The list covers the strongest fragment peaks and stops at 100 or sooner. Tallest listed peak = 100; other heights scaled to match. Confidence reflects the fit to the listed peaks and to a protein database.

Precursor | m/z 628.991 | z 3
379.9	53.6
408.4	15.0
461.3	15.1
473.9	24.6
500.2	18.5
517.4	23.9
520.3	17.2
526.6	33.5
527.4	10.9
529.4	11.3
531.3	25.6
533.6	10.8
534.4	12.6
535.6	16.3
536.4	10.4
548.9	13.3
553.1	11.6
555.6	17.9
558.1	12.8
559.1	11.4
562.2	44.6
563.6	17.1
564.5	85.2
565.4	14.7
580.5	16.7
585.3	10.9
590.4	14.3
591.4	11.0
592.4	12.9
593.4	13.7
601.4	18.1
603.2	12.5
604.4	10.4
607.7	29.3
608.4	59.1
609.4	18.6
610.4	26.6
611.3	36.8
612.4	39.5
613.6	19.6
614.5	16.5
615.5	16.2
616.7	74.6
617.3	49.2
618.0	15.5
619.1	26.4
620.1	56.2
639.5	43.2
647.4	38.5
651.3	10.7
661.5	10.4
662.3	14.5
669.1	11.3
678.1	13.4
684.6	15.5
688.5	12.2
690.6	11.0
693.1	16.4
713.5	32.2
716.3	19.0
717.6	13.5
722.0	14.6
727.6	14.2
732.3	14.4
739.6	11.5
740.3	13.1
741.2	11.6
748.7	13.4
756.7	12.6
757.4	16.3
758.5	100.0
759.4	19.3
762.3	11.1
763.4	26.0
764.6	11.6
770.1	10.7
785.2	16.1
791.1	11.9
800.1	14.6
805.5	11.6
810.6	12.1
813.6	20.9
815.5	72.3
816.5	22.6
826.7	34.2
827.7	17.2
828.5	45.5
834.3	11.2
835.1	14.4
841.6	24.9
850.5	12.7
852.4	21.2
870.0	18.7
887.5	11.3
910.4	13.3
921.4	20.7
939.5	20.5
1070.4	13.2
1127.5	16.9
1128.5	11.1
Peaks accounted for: 562.2: y6, 661.5: y7 +V, 758.5: y8 +P, 379.9: y8(2+), 815.5: y9 +G, 408.4: y9(2+), 473.9: y10(2+) +M, 517.4: y11(2+) +S, 639.5: y13(2+) +PF, 608.4: b5, 852.4: b7 +PF, 939.5: b8 +S, 1070.4: b9 +M, 1127.5: b10 +G, 564.5: b10(2+), 662.3: b12(2+) +PV, 770.1: b15(2+) +GSA, 826.7: b16(2+) +L, 870.0: b17(2+) +S, 609.4: b5+i, 759.4: y8+i, 816.5: y9+i, 1128.5: b10+i
Leading candidate: TM[Oxidation]FVIPFSMGPVGSALSK (highly likely, 90%)
PTMs: oxidation on M2
Calculated monoisotopic mass: 1883.9525 Da
Explained intensity: 34%
Backbone bonds with an ion: 10 of 17
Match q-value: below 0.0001
Observed mass: 1883.951 Da
Stretches of unproven order: T1-I5, P6-F7, G13-A15

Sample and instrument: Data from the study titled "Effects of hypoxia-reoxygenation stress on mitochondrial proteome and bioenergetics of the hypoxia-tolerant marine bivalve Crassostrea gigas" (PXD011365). Sample species: Magallana gigas. Conditions of this sample: material: gill mitochondria; extract: phosphoprotein-enriched mitochondrial proteins. The digesting enzyme was trypsin. The fragment scans are low resolution (about ±0.5 m/z).